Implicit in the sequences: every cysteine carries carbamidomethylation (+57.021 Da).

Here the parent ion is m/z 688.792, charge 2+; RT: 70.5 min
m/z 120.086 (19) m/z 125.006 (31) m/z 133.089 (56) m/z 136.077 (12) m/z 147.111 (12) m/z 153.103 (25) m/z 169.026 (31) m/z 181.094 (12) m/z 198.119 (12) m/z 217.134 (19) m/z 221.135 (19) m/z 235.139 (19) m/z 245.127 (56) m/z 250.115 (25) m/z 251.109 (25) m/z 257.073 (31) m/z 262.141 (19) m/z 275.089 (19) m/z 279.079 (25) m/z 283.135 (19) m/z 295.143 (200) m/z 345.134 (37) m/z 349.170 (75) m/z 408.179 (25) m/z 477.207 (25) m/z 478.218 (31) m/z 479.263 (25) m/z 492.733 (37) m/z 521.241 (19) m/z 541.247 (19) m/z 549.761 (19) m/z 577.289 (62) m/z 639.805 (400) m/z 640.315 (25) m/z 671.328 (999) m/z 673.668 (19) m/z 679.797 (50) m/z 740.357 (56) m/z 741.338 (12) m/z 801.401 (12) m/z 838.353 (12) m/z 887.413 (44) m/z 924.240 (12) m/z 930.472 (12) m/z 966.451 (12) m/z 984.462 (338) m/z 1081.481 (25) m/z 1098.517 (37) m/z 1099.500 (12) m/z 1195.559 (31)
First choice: T[Phospho]PNPFYVESDK
Est. probability: 0.99
Alternative assignments: none found
Modified residues: phosphorylation on T1
Chemical formula: C59H86N13O23P
Share of listed intensity explained: 51%
Backbone bonds with an ion: 10 of 10
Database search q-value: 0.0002
Protein: DGCR14-like protein (F17A17.13, Q9S7V6)
Position in protein: 329-339
Protein's organism: Arabidopsis thaliana
Ions assigned:
m/z 120.086 (19)(none) m/z 125.006 (31)(none) m/z 133.089 (56)(none) m/z 136.077 (12)(immonium Y) m/z 147.111 (12)(y1) m/z 153.103 (25)(none) m/z 169.026 (31)(none) m/z 181.094 (12)(b2-98) m/z 198.119 (12)(none) m/z 217.134 (19)(int(PF-28)) m/z 221.135 (19)(none) m/z 235.139 (19)(none) m/z 245.127 (56)(int(PF)) m/z 250.115 (25)(none) m/z 251.109 (25)(none) m/z 257.073 (31)(none) m/z 262.141 (19)(y2) m/z 275.089 (19)(none) m/z 279.079 (25)(b2) m/z 283.135 (19)(none) m/z 295.143 (200)(b3-98) m/z 345.134 (37)(none) m/z 349.170 (75)(y3) m/z 408.179 (25)(none) m/z 477.207 (25)(none) m/z 478.218 (31)(y4) m/z 479.263 (25)(none) m/z 492.733 (37)(y8^2+) m/z 521.241 (19)(none) m/z 541.247 (19)(y9-17^2+) m/z 549.761 (19)(y9^2+) m/z 577.289 (62)(y5) m/z 639.805 (400)(p-98^2+) m/z 640.315 (25)(none) m/z 671.328 (999)(none) m/z 673.668 (19)(none) m/z 679.797 (50)(p-18^2+) m/z 740.357 (56)(y6) m/z 741.338 (12)(none) m/z 801.401 (12)(b7-98) m/z 838.353 (12)(none) m/z 887.413 (44)(y7) m/z 924.240 (12)(none) m/z 930.472 (12)(none) m/z 966.451 (12)(y8-18) m/z 984.462 (338)(y8) m/z 1081.481 (25)(y9-17) m/z 1098.517 (37)(y9) m/z 1099.500 (12)(none) m/z 1195.559 (31)(y10)

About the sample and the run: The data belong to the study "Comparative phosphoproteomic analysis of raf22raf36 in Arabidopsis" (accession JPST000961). This sample is of Arabidopsis thaliana origin. The protease used was trypsin. Instrument of acquisition: TripleTOF 5600.